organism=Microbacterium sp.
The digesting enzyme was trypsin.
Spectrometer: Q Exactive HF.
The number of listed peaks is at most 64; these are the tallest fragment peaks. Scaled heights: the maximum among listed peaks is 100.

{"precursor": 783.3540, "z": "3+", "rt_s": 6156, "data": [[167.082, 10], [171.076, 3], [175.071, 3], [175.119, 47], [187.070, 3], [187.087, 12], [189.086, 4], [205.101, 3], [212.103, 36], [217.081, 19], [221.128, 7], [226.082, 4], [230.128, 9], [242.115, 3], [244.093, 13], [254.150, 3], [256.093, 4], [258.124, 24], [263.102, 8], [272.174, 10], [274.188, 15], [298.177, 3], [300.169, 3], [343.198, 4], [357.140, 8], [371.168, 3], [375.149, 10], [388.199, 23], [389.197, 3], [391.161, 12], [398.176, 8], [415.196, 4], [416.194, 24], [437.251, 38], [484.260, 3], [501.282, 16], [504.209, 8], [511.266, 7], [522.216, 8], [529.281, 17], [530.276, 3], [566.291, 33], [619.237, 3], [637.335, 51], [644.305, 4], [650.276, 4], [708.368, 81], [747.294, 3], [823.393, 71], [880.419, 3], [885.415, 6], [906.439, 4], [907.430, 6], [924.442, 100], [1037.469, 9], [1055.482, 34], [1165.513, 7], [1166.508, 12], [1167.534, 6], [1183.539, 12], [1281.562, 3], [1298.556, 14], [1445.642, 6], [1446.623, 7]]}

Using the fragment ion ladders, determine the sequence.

Charge 3+ and m/z 783.3540 put the neutral mass of the precursor at 2347.040 Da.

The y-ion series, read from the C-terminus, with a start of 19.018 (water plus a proton):
y1 175.119: +156.101 = R
y2 274.188: +99.069 = V
y3 437.251: +163.063 = Y
y4 566.291: +129.040 = E
y5 637.335: +71.044 = A
y6 708.368: +71.033 = A
y7 823.393: +115.025 = D
y8 924.442: +101.049 = T
y9 1055.482: +131.040 = M
y10 1183.539: +128.057 = Q
y11 1298.556: +115.017 = D
y12 1445.642: +147.086 = F
MH+ - last y ion: 902.41 = unidentified residues

Beginning at a proton (1.007), read the b ions from the N-terminus:
b(n) 416.194: +415.187 = unidentified residues
b(n) 529.281: +113.087 = L/I
b(n) 644.305: +115.024 = D
b(n) 1165.513: +521.208 = unidentified residues

Between the cleavages of b 644.305 and y 1445.642, by the precursor mass: 259.11 = a gap (could be C(+57.02) + V, or M + Q, in either order)

The steps fix (415.187 Da)LD(259.11 Da)FDQMTDAAEYVR, where a mass stands for residues that they leave open. L stands for leucine or isoleucine, which have the same mass.

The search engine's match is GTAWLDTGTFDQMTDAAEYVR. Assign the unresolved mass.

415.187 Da is GTAW, whose residues add up to 415.186.
259.11 Da is TGT, whose residues add up to 259.117.
Its calculated mass is 2347.043 Da, and the precursor gives 2347.040.

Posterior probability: 99%
Matched peaks:
924.44 y8
708.37 y6
823.39 y7
637.34 y5
175.12 y1
437.25 y3
212.10 b3-18
1055.48 y9
566.29 y4
258.12 int. AW
416.19 b4
388.20 a4
217.08 int. DT
529.28 b5
501.28 a5
274.19 y2
1298.56 y11
244.09 int. DQ
1166.51 y10-17
1183.54 y10
391.16 int. FDQ
375.15 int. DTGT
272.17 int. WL-28
230.13 int. AW-28
1037.47 y9-18
263.10 int. FD
398.18 b4-18
1165.51 b11
511.27 b5-18
1445.64 y12
885.42 b9-18
644.31 b6
189.09 int. DT-28
415.20 int. WLD
906.44 y8-18
300.17 int. WL
187.07 int. DA